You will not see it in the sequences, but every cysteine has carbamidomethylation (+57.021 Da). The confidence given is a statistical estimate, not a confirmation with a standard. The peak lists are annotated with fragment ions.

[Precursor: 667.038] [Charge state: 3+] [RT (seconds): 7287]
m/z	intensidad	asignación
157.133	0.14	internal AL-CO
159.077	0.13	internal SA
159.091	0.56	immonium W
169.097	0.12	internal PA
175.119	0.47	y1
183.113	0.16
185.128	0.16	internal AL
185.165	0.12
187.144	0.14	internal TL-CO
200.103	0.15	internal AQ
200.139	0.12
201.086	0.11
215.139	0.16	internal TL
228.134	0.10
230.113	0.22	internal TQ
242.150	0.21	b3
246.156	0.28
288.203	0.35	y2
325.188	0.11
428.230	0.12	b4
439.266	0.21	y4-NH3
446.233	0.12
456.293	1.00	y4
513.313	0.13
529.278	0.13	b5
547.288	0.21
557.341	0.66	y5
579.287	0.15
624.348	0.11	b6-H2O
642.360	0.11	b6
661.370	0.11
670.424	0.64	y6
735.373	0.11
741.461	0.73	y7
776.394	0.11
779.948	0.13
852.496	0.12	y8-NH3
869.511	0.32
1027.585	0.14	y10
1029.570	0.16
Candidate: AGLWTLTQTSAQALTPAIR (0.99)
Matched intensity: 73%
Bond coverage: 11 of 18
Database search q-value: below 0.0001
Order not fixed by the main ion series: A1-L3, T7-T9, S10-Q12, P16-A17

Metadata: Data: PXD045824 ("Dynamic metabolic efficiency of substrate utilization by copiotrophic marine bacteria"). Species listed for the study: Alteromonas macleodii and Ruegeria pomeroyi DSS-3. Experimental condition: strain: DSS-3; material: cells; medium: acetate. Protein digestion was performed with trypsin. MS instrument: Orbitrap Fusion.